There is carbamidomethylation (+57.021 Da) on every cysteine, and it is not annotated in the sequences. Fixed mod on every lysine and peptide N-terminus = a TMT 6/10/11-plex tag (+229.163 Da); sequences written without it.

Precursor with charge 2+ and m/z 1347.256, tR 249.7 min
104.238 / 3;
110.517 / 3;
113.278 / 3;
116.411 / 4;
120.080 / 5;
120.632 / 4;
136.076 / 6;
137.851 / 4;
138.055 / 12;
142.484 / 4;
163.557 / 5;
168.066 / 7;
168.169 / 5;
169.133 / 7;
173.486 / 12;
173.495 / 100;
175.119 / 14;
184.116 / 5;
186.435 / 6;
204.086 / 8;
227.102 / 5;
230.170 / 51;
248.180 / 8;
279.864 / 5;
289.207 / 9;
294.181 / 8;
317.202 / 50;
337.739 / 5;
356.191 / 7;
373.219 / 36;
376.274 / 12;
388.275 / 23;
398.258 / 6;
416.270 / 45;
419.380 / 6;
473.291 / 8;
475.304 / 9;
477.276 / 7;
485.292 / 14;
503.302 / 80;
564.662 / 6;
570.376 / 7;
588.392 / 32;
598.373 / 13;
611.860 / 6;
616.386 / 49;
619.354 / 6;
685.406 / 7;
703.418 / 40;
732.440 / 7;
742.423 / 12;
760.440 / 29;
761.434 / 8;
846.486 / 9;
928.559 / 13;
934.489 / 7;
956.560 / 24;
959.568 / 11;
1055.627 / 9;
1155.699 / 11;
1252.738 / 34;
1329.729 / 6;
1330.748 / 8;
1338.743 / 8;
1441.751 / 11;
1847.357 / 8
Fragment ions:
ion	m/z
y1 +R	175.119
y3 +PT	373.219
y5 +FV	619.354
y6 +I	732.440
y7 +N	846.486
y8 +L	959.568
y11 +PPV	1252.738
b1 +S	317.202
b2 +V	416.270
b3 +S	503.302
b4 +I	616.386
b5 +S	703.418
b6 +G	760.440
b8 +PV	956.560
b9 +V	1055.627
y3-NH3	356.191
b2-H2O	398.258
b3-H2O	485.292
b4-H2O	598.373
b5-H2O	685.406
b6-H2O	742.423
a1	289.207
a2	388.275
a3	475.304
a4	588.392
a8	928.559
p-NH3^2	1338.743
int PPV	294.181
imm. F	120.080
intact tag	230.170
Leading candidate: SVSISGPVVEEQPPVLNIFVPTR
Confidence: 99%
Molecular formula: C120[13C]4H202N29[15N]O36
Theoretical neutral mass: 2692.5003 Da
Matched intensity: 66%
Bonds covered: 15 of 22
Precursor neutral mass: 2692.497 Da
Stretches of unproven order: P7-V8, E10-Q12, P13-V15, F19-V20, P21-T22

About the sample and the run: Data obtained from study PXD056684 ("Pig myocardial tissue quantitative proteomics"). Sample: Sus scrofa domesticus. Recorded for this sample: strain: Large White; material: myocardial tissue. Digestion: trypsin. Recorded with HCD fragmentation (instrument: Orbitrap Fusion).